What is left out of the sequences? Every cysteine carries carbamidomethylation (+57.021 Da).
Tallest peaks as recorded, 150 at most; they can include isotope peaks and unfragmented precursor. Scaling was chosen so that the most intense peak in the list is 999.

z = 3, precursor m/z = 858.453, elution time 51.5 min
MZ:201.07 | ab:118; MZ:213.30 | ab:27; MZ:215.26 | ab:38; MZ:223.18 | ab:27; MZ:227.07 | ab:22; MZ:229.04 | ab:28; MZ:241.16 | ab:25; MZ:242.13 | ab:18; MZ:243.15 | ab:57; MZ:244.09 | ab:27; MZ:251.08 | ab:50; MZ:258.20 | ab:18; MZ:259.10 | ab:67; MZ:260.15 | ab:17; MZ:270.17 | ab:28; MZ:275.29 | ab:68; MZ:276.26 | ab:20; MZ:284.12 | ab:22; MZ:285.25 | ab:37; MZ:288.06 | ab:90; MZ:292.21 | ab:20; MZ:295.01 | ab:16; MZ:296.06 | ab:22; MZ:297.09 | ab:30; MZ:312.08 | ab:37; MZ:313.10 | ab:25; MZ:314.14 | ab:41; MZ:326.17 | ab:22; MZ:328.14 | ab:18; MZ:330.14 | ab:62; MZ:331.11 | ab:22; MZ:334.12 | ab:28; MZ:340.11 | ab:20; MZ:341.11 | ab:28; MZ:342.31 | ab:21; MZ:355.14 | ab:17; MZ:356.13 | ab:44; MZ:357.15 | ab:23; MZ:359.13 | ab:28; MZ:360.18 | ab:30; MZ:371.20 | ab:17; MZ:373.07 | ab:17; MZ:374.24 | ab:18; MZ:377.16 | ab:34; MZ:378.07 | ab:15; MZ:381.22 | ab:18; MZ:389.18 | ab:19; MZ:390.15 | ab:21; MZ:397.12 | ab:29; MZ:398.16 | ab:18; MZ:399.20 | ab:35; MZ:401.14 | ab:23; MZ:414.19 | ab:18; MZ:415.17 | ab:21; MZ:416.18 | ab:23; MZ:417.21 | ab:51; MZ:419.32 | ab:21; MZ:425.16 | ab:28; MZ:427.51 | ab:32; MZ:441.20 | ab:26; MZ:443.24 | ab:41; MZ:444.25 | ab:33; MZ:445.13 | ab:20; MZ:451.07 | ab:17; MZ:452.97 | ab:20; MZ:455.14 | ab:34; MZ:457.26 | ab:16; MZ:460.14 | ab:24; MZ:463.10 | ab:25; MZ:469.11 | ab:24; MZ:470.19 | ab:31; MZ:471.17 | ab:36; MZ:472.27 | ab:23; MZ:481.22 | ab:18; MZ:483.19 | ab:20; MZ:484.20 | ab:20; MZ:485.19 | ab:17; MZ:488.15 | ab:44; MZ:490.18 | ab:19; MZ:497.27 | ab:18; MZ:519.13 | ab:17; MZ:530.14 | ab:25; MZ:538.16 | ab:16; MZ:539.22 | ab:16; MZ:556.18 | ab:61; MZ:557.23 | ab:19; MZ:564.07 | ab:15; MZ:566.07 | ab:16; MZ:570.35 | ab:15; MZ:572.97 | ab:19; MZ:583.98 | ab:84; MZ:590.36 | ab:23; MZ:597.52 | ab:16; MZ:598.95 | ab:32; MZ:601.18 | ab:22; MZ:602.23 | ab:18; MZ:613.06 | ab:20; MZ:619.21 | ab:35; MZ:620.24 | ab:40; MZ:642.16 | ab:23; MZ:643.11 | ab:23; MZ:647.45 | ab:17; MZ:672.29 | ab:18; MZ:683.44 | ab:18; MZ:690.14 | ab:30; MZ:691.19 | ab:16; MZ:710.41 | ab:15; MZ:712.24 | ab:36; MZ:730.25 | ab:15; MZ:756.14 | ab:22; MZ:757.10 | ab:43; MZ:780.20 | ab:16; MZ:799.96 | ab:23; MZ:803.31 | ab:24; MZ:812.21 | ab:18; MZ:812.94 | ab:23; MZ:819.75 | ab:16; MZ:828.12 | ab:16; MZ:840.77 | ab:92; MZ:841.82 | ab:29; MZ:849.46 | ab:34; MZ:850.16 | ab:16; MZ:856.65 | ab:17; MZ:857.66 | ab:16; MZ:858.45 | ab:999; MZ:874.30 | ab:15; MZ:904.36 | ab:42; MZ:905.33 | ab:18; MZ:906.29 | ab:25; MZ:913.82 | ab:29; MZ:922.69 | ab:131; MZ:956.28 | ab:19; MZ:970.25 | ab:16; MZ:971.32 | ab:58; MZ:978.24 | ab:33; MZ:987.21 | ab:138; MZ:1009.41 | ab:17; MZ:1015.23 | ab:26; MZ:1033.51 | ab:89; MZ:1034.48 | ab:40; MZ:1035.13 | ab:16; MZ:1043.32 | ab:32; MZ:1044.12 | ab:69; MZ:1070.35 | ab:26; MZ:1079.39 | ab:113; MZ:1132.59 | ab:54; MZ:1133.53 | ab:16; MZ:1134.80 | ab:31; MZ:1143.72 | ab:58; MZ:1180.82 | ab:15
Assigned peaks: 275.29: y2 +KK | 390.15: y3 +D | 519.13: y4 +E | 620.24: y5 +T | 757.10: y6 +H | 971.32: y8 +LT | 756.14: y12^2 | 840.77: y14^2 +GL | 922.69: y15^2 +Y | 987.21: y16^2 +E | 1079.39: y18^2 +AL | 1143.72: y19^2 +E | 288.06: b3 +SAE | 417.21: b4 +E | 488.15: b5 +A | 601.18: b6 +L | 730.25: b7 +E
Possible peptides:
1) SAEEALEYGLIDK(but)ILTHTEDKK (0.80)

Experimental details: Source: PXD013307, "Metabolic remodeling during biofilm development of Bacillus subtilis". Sample source (organism): Bacillus subtilis subsp. subtilis NCIB 3610 = ATCC 6051 = DSM 10. The sample: strain: NCIB 3610; material: pellicle biofilm cells; time: 28 h. The sample was digested using trypsin. Fragmentation mode: HCD. Fragment tolerance: 0.5 m/z.